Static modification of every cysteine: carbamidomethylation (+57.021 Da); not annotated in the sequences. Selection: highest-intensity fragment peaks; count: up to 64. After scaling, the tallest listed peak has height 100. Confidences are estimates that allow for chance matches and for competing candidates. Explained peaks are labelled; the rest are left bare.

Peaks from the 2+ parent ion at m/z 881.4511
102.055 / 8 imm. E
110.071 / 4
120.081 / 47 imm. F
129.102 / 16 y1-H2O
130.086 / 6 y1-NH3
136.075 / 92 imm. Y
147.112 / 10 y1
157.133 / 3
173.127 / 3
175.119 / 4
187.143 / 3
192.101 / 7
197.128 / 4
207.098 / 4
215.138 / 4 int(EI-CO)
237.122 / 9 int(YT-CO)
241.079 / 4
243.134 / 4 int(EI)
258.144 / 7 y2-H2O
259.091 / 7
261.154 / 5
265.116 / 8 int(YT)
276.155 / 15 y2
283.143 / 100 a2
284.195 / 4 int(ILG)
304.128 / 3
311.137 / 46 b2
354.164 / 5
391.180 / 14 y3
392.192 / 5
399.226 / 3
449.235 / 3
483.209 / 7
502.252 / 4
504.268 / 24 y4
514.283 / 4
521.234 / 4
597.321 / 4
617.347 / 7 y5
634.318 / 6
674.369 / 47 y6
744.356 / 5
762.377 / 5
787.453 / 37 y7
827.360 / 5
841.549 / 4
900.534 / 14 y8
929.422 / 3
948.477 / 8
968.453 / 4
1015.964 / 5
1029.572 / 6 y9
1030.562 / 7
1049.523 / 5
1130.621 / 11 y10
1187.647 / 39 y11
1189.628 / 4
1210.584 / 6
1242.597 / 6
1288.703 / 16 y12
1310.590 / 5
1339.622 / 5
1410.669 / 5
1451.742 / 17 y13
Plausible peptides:
  YFYTGTEILGLIDEK: 99%
Modifications: none
Protein match: Spectrin beta chain, erythrocytic (Sptb, P15508)
Protein's organism: Mus musculus
Precursor neutral mass: 1760.888 Da

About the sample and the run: Species: Mus musculus. Conditions of this sample: material: heart. enzyme=trypsin. Instrument: Q Exactive.